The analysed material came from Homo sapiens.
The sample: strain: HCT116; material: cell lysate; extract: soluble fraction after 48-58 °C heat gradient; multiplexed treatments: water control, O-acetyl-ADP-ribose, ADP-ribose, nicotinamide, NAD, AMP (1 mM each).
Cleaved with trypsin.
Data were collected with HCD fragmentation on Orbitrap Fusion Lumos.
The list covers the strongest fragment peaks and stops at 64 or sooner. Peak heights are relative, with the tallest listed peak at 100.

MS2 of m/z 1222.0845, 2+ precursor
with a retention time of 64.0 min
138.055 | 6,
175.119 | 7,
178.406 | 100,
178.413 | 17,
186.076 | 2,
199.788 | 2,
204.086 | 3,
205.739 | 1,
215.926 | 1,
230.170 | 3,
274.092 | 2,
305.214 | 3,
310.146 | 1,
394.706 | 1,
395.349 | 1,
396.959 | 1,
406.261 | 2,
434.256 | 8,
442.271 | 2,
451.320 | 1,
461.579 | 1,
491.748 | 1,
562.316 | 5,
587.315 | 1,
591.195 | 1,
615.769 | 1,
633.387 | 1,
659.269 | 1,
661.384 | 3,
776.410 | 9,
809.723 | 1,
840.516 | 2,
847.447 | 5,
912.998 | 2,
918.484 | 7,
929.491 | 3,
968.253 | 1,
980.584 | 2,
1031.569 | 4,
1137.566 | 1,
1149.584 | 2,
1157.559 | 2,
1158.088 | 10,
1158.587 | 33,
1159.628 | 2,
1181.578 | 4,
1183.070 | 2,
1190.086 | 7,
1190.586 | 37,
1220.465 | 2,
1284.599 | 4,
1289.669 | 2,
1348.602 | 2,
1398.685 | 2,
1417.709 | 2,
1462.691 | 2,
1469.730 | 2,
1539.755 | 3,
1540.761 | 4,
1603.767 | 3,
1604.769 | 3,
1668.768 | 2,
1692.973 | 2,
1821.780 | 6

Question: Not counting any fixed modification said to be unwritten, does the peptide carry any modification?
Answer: Reportable modification: yes; a TMTpro tag on the N-terminus, oxidation on M12 and oxidation on M15.

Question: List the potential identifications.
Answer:
1. (+304.21)-EQVDAALGAEEM(+15.99)VEM(+15.99)LTDR: 99%

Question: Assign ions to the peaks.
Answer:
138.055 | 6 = ?,
175.119 | 7 = y1,
178.406 | 100 = ?,
178.413 | 17 = ?,
186.076 | 2 = ?,
199.788 | 2 = ?,
204.086 | 3 = ?,
205.739 | 1 = ?,
215.926 | 1 = ?,
230.170 | 3 = ?,
274.092 | 2 = ?,
305.214 | 3 = cleaved tag,
310.146 | 1 = ?,
394.706 | 1 = ?,
395.349 | 1 = ?,
396.959 | 1 = ?,
406.261 | 2 = a1,
434.256 | 8 = b1,
442.271 | 2 = ?,
451.320 | 1 = ?,
461.579 | 1 = ?,
491.748 | 1 = ?,
562.316 | 5 = b2,
587.315 | 1 = y5-CH4SO,
591.195 | 1 = ?,
615.769 | 1 = ?,
633.387 | 1 = a3,
659.269 | 1 = ?,
661.384 | 3 = b3,
776.410 | 9 = b4,
809.723 | 1 = ?,
840.516 | 2 = ?,
847.447 | 5 = b5,
912.998 | 2 = ?,
918.484 | 7 = b6,
929.491 | 3 = ?,
968.253 | 1 = ?,
980.584 | 2 = ?,
1031.569 | 4 = b7,
1137.566 | 1 = ?,
1149.584 | 2 = ?,
1157.559 | 2 = ?,
1158.088 | 10 = ?,
1158.587 | 33 = ?,
1159.628 | 2 = b9,
1181.578 | 4 = ?,
1183.070 | 2 = ?,
1190.086 | 7 = prec-CH4SO++,
1190.586 | 37 = ?,
1220.465 | 2 = ?,
1284.599 | 4 = ?,
1289.669 | 2 = ?,
1348.602 | 2 = y12-CH4SO,
1398.685 | 2 = ?,
1417.709 | 2 = b11,
1462.691 | 2 = ?,
1469.730 | 2 = ?,
1539.755 | 3 = ?,
1540.761 | 4 = ?,
1603.767 | 3 = y15-CH4SO,
1604.769 | 3 = y15-CH4SO iso1,
1668.768 | 2 = ?,
1692.973 | 2 = ?,
1821.780 | 6 = ?